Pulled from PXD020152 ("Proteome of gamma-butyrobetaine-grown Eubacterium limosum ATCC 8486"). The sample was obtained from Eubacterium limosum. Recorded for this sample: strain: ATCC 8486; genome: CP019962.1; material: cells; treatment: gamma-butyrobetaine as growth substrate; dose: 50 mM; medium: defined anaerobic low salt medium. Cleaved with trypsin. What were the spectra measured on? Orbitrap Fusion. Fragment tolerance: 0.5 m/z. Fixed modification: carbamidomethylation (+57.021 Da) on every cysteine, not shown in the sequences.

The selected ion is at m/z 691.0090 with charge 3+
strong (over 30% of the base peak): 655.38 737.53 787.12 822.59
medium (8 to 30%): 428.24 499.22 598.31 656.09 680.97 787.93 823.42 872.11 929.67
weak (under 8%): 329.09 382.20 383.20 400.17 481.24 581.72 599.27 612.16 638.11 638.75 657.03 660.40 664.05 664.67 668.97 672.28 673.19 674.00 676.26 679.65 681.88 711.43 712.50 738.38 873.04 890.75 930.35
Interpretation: GGVDVAVIPDEMVEAERER
Confidence: high
Modified residues: none | Calculated mass: 2070.0052 Da | Precursor mass error: +0.0 ppm | Intensity explained: 68% | Observed mass: 2070.005 Da | Order taken from the database: G1-V3, P9-E14, A15-R19
Peak identities: b4+ = 329.09, a5+ = 400.17, b5+ = 428.24, b6-H2O+ = 481.24, b6+ = 499.22, b7+ = 598.31, b7+ 13C = 599.27, y5+ = 660.40, y11++ = 680.97, b8+ = 711.43, y12++ = 737.53, y13++ = 787.12, y14++ = 822.59, y15++ = 872.11, y16++ = 929.67